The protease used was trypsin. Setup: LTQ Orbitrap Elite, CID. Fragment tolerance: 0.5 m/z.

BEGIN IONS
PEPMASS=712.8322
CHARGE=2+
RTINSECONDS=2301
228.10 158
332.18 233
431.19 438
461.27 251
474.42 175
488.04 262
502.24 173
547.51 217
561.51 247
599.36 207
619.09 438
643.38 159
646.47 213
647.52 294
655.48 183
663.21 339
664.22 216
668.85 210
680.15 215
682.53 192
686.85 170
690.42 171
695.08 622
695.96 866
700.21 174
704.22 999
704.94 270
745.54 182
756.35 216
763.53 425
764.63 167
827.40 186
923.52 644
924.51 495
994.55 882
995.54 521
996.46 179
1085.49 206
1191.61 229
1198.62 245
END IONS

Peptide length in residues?
Residue count: 13.

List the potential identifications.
{"DTDVASEM(ox)VNLSK": "very strong, 99%"}

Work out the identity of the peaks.
332.18 -> b3 | 431.19 -> b4 | 461.27 -> y4 | 502.24 -> b5 | 547.51 -> y10^2+ | 646.47 -> y12-18^2+ | 655.48 -> y12^2+ | 690.42 -> y6-17 | 704.22 -> precursor-18^2+ | 923.52 -> y8 | 994.55 -> y9 | 995.54 -> y9 13C | 1191.61 -> b11

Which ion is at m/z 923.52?
What appears at m/z 923.52 is y8, namely the last 8 residues (SEMVNLSK), charge 1+.